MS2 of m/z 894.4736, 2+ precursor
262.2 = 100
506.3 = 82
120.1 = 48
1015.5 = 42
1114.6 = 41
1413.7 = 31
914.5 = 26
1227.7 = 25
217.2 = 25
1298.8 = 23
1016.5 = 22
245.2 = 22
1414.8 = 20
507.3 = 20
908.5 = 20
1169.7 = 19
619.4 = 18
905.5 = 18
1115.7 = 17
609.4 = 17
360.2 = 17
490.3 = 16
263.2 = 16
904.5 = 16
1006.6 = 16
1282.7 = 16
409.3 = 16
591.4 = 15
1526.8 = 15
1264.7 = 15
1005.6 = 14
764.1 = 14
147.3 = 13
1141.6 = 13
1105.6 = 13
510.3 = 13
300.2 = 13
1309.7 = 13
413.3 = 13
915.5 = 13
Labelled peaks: 147.3 -> y1 +K | 409.3 -> y3 +FD | 506.3 -> y4 +P | 619.4 -> y5 +L | 914.5 -> y7 +H[+57.0215]T | 1015.5 -> y8 +T | 1114.6 -> y9 +V | 1227.7 -> y10 +L | 1298.8 -> y11 +A | 1413.7 -> y12 +D | 490.3 -> b4 | 1169.7 -> b10 | 1282.7 -> b11 +L | 1264.7 -> b11-H2O | 1141.6 -> a10 | 245.2 -> b2-NH3 or y2-NH3 | 262.2 -> y2 or b2 | 764.1 -> y13 2+ or b13 2+ | 1526.8 -> y13 or b13 | 507.3 -> y4 M+1 | 915.5 -> y7 M+1 | 1016.5 -> y8 M+1 | 1115.7 -> y9 M+1 | 1414.8 -> y12 M+1
Proposed peptides:
1) FNLDALVTH[+57.0215]TLPFDK (prob. 0.75)
2) anything else (prob. 0.25)

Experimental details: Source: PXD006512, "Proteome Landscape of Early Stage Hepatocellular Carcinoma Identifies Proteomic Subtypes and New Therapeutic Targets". The sample derives from Homo sapiens. Digested with trypsin. Mass spectrometer: Orbitrap Fusion. Fragmentation method: HCD. Expect fragment mass errors of up to 0.5 m/z.